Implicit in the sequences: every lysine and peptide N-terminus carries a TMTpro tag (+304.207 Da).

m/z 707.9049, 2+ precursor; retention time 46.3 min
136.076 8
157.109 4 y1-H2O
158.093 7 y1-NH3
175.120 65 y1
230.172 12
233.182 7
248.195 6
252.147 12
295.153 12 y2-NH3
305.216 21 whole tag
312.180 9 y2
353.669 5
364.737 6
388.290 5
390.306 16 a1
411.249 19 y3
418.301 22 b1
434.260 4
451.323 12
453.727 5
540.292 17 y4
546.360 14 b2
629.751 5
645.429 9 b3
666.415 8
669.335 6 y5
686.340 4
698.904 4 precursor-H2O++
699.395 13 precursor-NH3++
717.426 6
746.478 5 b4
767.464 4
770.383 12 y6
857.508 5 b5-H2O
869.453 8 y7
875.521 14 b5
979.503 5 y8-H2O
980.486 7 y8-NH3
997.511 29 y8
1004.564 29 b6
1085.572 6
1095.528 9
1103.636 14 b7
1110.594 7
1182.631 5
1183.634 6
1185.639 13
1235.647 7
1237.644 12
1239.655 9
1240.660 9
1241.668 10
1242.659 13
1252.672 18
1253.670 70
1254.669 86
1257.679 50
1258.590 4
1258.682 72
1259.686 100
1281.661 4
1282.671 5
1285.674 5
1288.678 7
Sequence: IQVTEEVHR - near certain
Mass error: +3.7 ppm
Bond coverage: 8 of 8
Protein: Adenylate cyclase type 1 (Adcy1, O88444)
Protein's organism: Mus musculus

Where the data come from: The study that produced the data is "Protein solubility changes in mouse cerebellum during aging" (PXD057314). The specimen is from Mus musculus. Tissue fractions separated on short gels, in-gel trypsin digestion, TMT 18-plex labelling, pooling, basic pH RP offline fractionation, then nano C18 RP LC-MS/MS (90 min) on Orbitrap Exploris 480 in data-dependent HCD mode. Sample conditions: run type: fraction series; material: cerebellum; fraction: 54. Protein cleavage by trypsin. For these measurements the instrument was Orbitrap Exploris 480 and fragmentation was done by HCD.